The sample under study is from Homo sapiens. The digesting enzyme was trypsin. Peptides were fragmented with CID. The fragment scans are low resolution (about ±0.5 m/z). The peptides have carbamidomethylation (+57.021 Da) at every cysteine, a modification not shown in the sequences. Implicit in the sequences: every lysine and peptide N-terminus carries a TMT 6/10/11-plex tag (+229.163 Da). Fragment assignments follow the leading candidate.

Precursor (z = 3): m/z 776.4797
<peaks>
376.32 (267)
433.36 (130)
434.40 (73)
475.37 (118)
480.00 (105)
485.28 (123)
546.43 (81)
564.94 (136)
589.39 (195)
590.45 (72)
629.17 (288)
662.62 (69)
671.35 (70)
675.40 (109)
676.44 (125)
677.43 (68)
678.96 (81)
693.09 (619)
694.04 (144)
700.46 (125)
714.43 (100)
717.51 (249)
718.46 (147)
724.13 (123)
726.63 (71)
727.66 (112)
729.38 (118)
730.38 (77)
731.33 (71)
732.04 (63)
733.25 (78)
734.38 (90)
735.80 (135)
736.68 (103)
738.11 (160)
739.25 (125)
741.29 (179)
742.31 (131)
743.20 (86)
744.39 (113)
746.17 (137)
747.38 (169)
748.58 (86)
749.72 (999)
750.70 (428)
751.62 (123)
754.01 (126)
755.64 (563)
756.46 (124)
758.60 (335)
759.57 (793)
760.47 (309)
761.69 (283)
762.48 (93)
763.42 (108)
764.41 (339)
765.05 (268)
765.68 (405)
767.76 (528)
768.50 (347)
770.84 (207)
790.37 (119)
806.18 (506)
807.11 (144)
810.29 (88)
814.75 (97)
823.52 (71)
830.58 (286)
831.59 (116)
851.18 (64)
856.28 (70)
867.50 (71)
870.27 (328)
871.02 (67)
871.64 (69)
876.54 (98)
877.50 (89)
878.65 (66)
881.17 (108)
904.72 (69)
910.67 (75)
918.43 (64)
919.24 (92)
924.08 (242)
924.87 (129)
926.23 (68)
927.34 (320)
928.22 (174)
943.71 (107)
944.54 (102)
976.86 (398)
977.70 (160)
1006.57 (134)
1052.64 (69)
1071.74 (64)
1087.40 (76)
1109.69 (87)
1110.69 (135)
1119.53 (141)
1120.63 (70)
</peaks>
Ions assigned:
376.32 y(1)
475.37 y(2)
589.39 y(3)
717.51 y(4)
830.58 y(5)
943.71 y(6)
1071.74 y(7)
480.00 b(4)^2+
564.94 b(6)^2+
629.17 b(7)^2+
693.09 b(8)^2+
749.72 b(9)^2+
806.18 b(10)^2+
870.27 b(11)^2+
927.34 b(12)^2+
976.86 b(13)^2+
1110.69 b(6)-H2O
770.84 precursor-H2O^3+
590.45 y(3) isotope
718.46 y(4) isotope
831.59 y(5) isotope
Potential peptides:
* KELEGLQQLLQNVK [secure]
Modifications: only the fixed ones
Elemental formula: C96[13C]12H186N23[15N]3O29
Theoretical neutral mass: 2326.4193 Da
Bond coverage: 9 of 13
Protein's organism: Homo sapiens